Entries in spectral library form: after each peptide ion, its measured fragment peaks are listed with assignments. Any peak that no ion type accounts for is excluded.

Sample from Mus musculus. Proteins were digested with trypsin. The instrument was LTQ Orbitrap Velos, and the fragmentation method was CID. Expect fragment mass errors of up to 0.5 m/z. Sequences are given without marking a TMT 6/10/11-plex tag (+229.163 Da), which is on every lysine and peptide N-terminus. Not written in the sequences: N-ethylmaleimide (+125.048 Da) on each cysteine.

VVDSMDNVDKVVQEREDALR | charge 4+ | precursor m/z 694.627
mz:359.21; int:0.172; ann:y3
mz:360.26; int:0.027; ann:y3 13C
mz:428.30; int:0.027; ann:b2
mz:524.81; int:0.511; ann:y11^3
mz:543.31; int:0.210; ann:b3
mz:544.41; int:0.064; ann:b3 13C
mz:603.23; int:0.027; ann:y5
mz:630.37; int:0.070; ann:b4
mz:634.30; int:1.000; ann:y14^3
mz:745.32; int:0.523; ann:y17^3
mz:761.34; int:0.058; ann:b5
mz:806.75; int:0.938; ann:b17^3
mz:816.76; int:0.191; ann:y19^3
mz:830.44; int:0.193; ann:b18^3
mz:858.50; int:0.126; ann:b6-H2O
mz:868.17; int:0.493; ann:b19^3
mz:876.53; int:0.397; ann:b6
mz:877.40; int:0.161; ann:b6 13C
mz:990.38; int:0.058; ann:b7
mz:1009.17; int:0.100; ann:b14^2
mz:1204.50; int:0.102; ann:b9
mz:1205.48; int:0.054; ann:b9 13C
Posterior probability: 99%

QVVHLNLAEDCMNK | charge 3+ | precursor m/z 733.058
mz:347.36; int:0.300; ann:b4^2
mz:376.27; int:0.142; ann:y1
mz:377.23; int:0.042; ann:y1 13C
mz:403.76; int:0.199; ann:b5^2
mz:457.36; int:0.051; ann:b2
mz:461.10; int:1.000; ann:b6^2
mz:473.29; int:0.118; ann:y2-NH3
mz:490.29; int:0.261; ann:y2
mz:491.29; int:0.053; ann:y2 13C
mz:517.57; int:0.807; ann:b7^2
mz:553.04; int:0.789; ann:b8^2
mz:556.37; int:0.208; ann:b3
mz:557.28; int:0.093; ann:b3 13C
mz:617.53; int:0.600; ann:b9^2
mz:621.36; int:0.200; ann:y3
mz:622.35; int:0.046; ann:y3 13C
mz:675.14; int:0.655; ann:b10^2
mz:693.44; int:0.263; ann:b4
mz:694.36; int:0.103; ann:b4 13C
mz:789.13; int:0.427; ann:b11^2
mz:806.63; int:0.078; ann:b5
mz:821.46; int:0.099; ann:y11^2
mz:849.38; int:0.294; ann:y4
mz:850.42; int:0.121; ann:y4 13C
mz:854.63; int:0.281; ann:b12^2
mz:911.74; int:0.226; ann:b13^2 or y13-H2O^2
mz:964.39; int:0.363; ann:y5
mz:1075.47; int:0.045; ann:y6-H2O
mz:1076.46; int:0.080; ann:y6-NH3
mz:1093.43; int:0.352; ann:y6
mz:1094.43; int:0.223; ann:y6 13C
mz:1164.46; int:0.262; ann:y7
mz:1165.43; int:0.194; ann:y7 13C
mz:1277.54; int:0.086; ann:y8
mz:1278.54; int:0.060; ann:y8 13C
Posterior probability: 99%

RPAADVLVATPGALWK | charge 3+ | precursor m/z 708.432
mz:370.66; int:0.101; ann:b5^2
mz:376.31; int:0.112; ann:y1
mz:377.34; int:0.030; ann:y1 13C
mz:450.92; int:0.417; ann:y6^2
mz:501.44; int:0.112; ann:y7^2
mz:526.53; int:0.376; ann:b8^2
mz:562.13; int:1.000; ann:b9^2 or y2
mz:603.56; int:0.293; ann:b10-H2O^2
mz:612.34; int:0.738; ann:b10^2
mz:675.41; int:0.173; ann:y3
mz:676.32; int:0.070; ann:y3 13C
mz:689.32; int:0.086; ann:b12^2
mz:702.60; int:0.190; ann:precursor-H2O^3
mz:725.42; int:0.233; ann:b13^2
mz:746.38; int:0.066; ann:y4
mz:747.44; int:0.024; ann:y4 13C
mz:781.71; int:0.584; ann:b14^2
mz:803.49; int:0.109; ann:y5
mz:804.46; int:0.057; ann:y5 13C
mz:874.85; int:0.219; ann:b15^2
mz:900.49; int:0.800; ann:y6
mz:901.59; int:0.498; ann:y6 13C
mz:952.56; int:0.044; ann:b7
mz:984.59; int:0.023; ann:y7-NH3
mz:1001.57; int:0.143; ann:y7
mz:1002.53; int:0.054; ann:y7 13C
mz:1051.61; int:0.039; ann:b8
mz:1052.63; int:0.025; ann:b8 13C
mz:1072.66; int:0.082; ann:y8
mz:1073.65; int:0.053; ann:y8 13C
mz:1122.75; int:0.076; ann:b9
mz:1123.61; int:0.047; ann:b9 13C
mz:1223.61; int:0.131; ann:b10
mz:1383.76; int:0.023; ann:y11
Posterior probability: 99%

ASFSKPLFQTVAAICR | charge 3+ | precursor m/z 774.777
mz:490.45; int:0.748; ann:b5^2
mz:587.31; int:0.423; ann:y4
mz:588.31; int:0.183; ann:y4 13C
mz:595.38; int:0.314; ann:b7^2
mz:658.43; int:0.217; ann:y5
mz:669.14; int:0.678; ann:b8^2
mz:672.55; int:0.120; ann:y11^2
mz:732.88; int:0.257; ann:b9^2
mz:757.33; int:0.258; ann:y6
mz:758.52; int:0.134; ann:y6 13C
mz:783.66; int:0.304; ann:b10^2
mz:851.21; int:0.281; ann:y12^2
mz:858.43; int:0.275; ann:y7
mz:859.66; int:0.397; ann:b12-H2O^2
mz:868.75; int:1.000; ann:b12^2
mz:894.48; int:0.181; ann:y13^2
mz:904.22; int:0.893; ann:b13^2
mz:960.77; int:0.328; ann:b14^2
mz:979.72; int:0.110; ann:b5
mz:986.51; int:0.188; ann:y8
mz:1011.85; int:0.607; ann:y15^2
mz:1133.49; int:0.262; ann:y9
mz:1134.54; int:0.146; ann:y9 13C
mz:1343.64; int:0.279; ann:y11
Posterior probability: 99%

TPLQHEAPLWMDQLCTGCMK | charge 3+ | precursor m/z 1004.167
mz:376.17; int:0.106; ann:y1
mz:503.73; int:0.076; ann:b7^2
mz:552.57; int:0.115; ann:b8^2
mz:608.92; int:0.150; ann:b9^2
mz:669.38; int:0.117; ann:b4
mz:670.37; int:0.051; ann:b4 13C
mz:702.02; int:0.092; ann:b10^2
mz:735.30; int:0.051; ann:y3
mz:767.69; int:0.224; ann:b11^2
mz:792.38; int:0.305; ann:y4
mz:793.48; int:0.130; ann:y4 13C
mz:806.54; int:0.102; ann:b5
mz:825.08; int:0.373; ann:b12^2
mz:889.01; int:0.235; ann:b13^2 or y11-H2O^2
mz:893.48; int:0.218; ann:y5
mz:898.26; int:0.113; ann:y11^2
mz:935.52; int:0.245; ann:b6
mz:936.33; int:0.137; ann:b6 13C
mz:945.78; int:1.000; ann:b14^2
mz:1006.60; int:0.064; ann:b7
mz:1038.74; int:0.103; ann:y14^2
mz:1059.77; int:0.236; ann:b15^2
mz:1110.17; int:0.115; ann:b16^2
mz:1121.37; int:0.532; ann:y6
mz:1122.45; int:0.441; ann:y6 13C
mz:1171.87; int:0.093; ann:y16^2
mz:1217.58; int:0.056; ann:y7-NH3
mz:1234.51; int:0.181; ann:y7
mz:1252.39; int:0.112; ann:b18^2
mz:1345.66; int:0.050; ann:y8-NH3
mz:1346.46; int:0.052; ann:y8-NH3 13C
mz:1362.70; int:0.147; ann:y8
mz:1363.50; int:0.079; ann:y8 13C
mz:1477.55; int:0.138; ann:y9
mz:1478.67; int:0.129; ann:y9 13C
mz:1608.60; int:0.102; ann:y10
mz:1609.67; int:0.123; ann:y10 13C
Posterior probability: 99%

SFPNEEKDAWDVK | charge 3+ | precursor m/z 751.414
mz:317.28; int:0.070; ann:b1
mz:376.33; int:0.080; ann:y1
mz:446.23; int:0.026; ann:b2-H2O
mz:464.33; int:0.092; ann:b2
mz:475.37; int:0.472; ann:y2
mz:476.35; int:0.133; ann:y2 13C
mz:590.34; int:0.105; ann:y3
mz:591.40; int:0.050; ann:y3 13C
mz:645.91; int:0.079; ann:b7^2
mz:660.58; int:0.261; ann:y7^2
mz:703.64; int:0.912; ann:b8^2
mz:725.12; int:0.182; ann:y8^2
mz:738.87; int:0.080; ann:b9^2
mz:745.85; int:0.220; ann:precursor-H2O^3
mz:776.47; int:0.068; ann:y4
mz:777.41; int:0.031; ann:y4 13C
mz:804.40; int:0.091; ann:b5
mz:832.36; int:0.115; ann:b10^2
mz:846.51; int:0.048; ann:y10^2
mz:847.46; int:0.182; ann:y5
mz:889.70; int:1.000; ann:b11^2
mz:895.26; int:0.354; ann:y11^2
mz:933.41; int:0.053; ann:b6
mz:939.17; int:0.110; ann:b12^2
mz:968.79; int:0.168; ann:y12^2
Posterior probability: 99%